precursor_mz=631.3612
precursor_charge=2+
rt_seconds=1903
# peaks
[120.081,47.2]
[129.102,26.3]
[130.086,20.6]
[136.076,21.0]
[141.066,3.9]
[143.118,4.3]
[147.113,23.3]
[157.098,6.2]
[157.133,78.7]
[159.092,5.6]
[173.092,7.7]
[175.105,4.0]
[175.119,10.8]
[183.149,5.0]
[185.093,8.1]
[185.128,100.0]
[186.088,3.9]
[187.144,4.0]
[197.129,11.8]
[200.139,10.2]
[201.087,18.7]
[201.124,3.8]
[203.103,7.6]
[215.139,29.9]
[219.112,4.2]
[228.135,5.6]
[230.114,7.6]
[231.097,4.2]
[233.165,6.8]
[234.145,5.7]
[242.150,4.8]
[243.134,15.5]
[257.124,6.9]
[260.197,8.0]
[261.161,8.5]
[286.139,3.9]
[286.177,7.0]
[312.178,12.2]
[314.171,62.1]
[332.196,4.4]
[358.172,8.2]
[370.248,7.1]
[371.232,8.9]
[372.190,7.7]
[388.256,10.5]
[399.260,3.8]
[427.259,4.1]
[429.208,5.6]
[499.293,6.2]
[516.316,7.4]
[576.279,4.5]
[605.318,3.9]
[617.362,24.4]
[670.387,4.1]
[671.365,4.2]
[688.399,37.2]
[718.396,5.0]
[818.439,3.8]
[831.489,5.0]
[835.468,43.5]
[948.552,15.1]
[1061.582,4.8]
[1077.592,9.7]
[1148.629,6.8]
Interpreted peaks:
y1: 147.113
y2: 260.197
y3: 388.256
y4: 516.316
y5: 617.362
y6: 688.399
y7: 835.468
y8: 948.552
y9: 1077.592
y10: 1148.629
b2: 185.128
b3: 314.171
b4: 427.259
y1-H2O: 129.102
y1-NH3: 130.086
y3-NH3: 371.232
y4-NH3: 499.293
y6-H2O: 670.387
y7-NH3: 818.439
a2: 157.133
a3: 286.177
a4: 399.260
internal-AT: 173.092
internal-AE: 201.087
internal-EL-CO: 215.139
internal-FA: 219.112
internal-TQ: 230.114
internal-LF-CO: 233.165
internal-QL: 242.150
internal-EL: 243.134
internal-QQ: 257.124
internal-LF: 261.161
internal-LFA: 332.196
internal-TQQ: 358.172
internal-ATQQ: 429.208
Imm-F: 120.081
Peptide: LAELFATQQLK
Match probability: 99%
Modifications: none
Elemental formula: C58H96N14O17
Calculated mass: 1260.7078 Da
Precursor mass error: +0.0 ppm
Share of listed intensity explained: 79%
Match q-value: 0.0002
Precursor neutral mass: 1260.708 Da
Order not shown by the fragments: none

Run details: The digestion used trypsin. Precursors were fragmented using HCD; instrument: Q Exactive HF.